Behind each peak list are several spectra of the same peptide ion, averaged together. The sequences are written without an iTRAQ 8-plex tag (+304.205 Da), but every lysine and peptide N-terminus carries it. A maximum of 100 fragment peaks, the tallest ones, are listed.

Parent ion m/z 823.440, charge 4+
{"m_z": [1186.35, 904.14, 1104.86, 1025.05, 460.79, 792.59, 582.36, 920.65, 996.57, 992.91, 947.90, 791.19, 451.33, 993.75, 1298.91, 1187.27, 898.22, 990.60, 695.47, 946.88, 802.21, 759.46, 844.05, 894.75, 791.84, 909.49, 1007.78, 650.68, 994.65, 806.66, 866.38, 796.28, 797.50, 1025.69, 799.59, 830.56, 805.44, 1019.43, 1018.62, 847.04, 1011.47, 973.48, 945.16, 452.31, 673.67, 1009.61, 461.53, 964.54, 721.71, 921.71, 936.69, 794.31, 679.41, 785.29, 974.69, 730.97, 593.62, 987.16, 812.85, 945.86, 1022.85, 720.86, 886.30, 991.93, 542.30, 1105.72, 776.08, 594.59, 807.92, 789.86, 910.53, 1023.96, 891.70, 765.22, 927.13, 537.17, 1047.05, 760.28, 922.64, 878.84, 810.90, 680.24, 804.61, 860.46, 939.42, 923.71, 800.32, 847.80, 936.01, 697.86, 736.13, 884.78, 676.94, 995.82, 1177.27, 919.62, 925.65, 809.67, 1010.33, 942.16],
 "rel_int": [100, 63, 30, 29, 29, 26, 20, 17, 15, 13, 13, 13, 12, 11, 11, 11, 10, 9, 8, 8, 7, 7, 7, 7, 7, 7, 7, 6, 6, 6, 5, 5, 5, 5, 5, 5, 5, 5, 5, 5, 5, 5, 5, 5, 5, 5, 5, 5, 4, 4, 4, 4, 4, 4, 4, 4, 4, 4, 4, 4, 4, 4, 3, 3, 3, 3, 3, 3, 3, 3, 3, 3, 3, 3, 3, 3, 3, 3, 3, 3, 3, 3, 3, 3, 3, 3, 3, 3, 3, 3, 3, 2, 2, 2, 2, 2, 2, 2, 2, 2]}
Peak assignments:
| m/z | ion |
|---|---|
| 451.33 | y1 |
| 582.36 | y2 |
| 695.47 | y3 |
| 920.65 | y5 |
| 460.79 | y5(2+) |
| 1104.86 | b17(2+) |
| 1186.35 | b18(2+) |
| 1298.91 | b20(2+) |
| 452.31 | y1+i |
| 921.71 | y5+i |
Putative peptide: ALDFILGWHLDTTTFGDYPQIMK
Chance of being right: 99%
Modified residues: only the fixed ones | Intensity explained: 31% | Bond coverage: 5 of 22 | From protein: Beta-glucosidase 23 (BGLU23, Q9SR37) | Organism: Arabidopsis thaliana | Order not shown by the fragments: A1-D17, P19-Q20

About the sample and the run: The sample originates from Arabidopsis thaliana. Fragmentation was done with CID. Low-resolution MS/MS; allow 0.5 m/z on fragment masses.